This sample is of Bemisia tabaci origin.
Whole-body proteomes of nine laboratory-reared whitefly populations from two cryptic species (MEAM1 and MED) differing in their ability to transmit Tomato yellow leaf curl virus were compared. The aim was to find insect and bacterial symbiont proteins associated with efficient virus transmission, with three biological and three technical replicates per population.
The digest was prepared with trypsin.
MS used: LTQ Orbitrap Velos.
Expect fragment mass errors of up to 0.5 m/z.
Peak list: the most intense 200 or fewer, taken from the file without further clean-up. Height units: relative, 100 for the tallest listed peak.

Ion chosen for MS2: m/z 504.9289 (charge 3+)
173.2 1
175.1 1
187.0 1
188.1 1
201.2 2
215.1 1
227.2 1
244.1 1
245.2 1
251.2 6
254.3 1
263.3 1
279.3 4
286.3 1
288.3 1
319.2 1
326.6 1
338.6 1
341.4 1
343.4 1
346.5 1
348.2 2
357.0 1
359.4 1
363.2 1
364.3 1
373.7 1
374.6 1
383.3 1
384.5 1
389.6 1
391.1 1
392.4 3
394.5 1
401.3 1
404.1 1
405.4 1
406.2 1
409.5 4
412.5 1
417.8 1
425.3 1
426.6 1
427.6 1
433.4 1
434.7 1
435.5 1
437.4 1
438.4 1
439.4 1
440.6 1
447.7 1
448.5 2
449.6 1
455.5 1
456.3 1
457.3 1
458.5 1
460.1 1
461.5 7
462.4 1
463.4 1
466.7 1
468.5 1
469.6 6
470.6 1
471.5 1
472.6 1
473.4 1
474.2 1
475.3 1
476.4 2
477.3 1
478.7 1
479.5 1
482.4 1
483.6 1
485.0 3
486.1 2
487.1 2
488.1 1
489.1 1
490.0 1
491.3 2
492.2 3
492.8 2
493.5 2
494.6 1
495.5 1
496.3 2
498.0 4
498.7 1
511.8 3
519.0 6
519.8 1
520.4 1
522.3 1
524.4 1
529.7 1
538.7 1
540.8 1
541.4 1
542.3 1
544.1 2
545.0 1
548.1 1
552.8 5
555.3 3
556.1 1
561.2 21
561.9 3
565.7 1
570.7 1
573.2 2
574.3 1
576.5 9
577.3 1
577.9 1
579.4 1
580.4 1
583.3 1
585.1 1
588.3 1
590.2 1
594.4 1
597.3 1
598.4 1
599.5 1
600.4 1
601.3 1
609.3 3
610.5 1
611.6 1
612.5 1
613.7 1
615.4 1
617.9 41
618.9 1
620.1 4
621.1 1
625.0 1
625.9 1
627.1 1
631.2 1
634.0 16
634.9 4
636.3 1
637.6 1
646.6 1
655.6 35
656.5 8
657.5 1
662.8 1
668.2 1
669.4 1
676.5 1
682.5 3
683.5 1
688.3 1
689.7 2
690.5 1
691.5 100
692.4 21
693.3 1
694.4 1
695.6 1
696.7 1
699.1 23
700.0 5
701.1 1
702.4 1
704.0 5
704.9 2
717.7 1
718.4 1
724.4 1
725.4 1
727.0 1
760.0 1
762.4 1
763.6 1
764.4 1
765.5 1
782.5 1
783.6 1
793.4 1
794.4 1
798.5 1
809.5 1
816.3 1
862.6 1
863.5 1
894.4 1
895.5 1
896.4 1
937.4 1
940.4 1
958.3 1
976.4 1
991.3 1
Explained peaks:
| m/z | ion |
|---|---|
| 409.5 | y3+ +AYR |
| 511.8 | y8++ |
| 561.2 | y9++ +V |
| 617.9 | y10++ +I |
| 279.3 | b2+ +DY |
| 251.2 | a2+ |
Shortlist:
1. DYIVKEENLAYR [0.99]
PTMs: none
Molecular formula: C68H105N17O22
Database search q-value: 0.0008
Observed mass: 1511.765 Da
Order not fixed by the main ion series: D1-Y2, K5-L9, A10-R12